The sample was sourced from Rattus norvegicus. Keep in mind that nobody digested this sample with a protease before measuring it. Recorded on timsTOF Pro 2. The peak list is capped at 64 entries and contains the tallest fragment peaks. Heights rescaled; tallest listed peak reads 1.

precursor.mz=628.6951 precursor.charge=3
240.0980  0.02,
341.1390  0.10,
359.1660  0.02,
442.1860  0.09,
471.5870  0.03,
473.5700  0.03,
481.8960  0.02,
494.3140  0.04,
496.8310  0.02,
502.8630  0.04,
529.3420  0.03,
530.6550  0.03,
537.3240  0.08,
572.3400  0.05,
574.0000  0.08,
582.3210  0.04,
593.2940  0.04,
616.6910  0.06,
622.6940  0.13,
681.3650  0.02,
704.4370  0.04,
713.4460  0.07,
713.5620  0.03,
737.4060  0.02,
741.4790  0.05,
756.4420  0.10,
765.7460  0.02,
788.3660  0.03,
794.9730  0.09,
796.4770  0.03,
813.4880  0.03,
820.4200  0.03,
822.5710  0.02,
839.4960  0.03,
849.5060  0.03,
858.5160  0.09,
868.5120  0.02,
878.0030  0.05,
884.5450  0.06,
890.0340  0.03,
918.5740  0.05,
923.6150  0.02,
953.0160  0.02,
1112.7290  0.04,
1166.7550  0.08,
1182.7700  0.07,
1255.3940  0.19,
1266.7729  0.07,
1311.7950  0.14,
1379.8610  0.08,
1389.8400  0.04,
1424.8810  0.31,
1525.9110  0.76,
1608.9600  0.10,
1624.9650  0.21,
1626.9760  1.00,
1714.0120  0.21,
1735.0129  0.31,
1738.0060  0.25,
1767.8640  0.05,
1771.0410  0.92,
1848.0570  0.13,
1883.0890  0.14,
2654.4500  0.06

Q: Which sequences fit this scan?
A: (+42.01)-AGSTTIEAVKRKIQVLQ
Confidence in the match: confident

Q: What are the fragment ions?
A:
240.10,b3-H2O
341.14,b4-H2O
359.17,b4
442.19,b5-H2O
622.69,p-H2O^3
704.44,y12-NH3^2
884.55,y7
1182.77,y10
1311.80,y11
1424.88,y12
1525.91,b14
1608.96,y14-H2O
1624.97,b15
1626.98,y14
1714.01,y15
1738.01,b16
1771.04,y16

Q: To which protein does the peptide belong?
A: Tropomyosin alpha-3 chain (Tpm3, Q63610), residues 2 to 18 (shared; other genes: 1).

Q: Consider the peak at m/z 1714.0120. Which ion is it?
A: The peak at m/z 1714.0120 belongs to y15, i.e. the last 15 residues (STTIEAVKRKIQVLQ), charge 1+.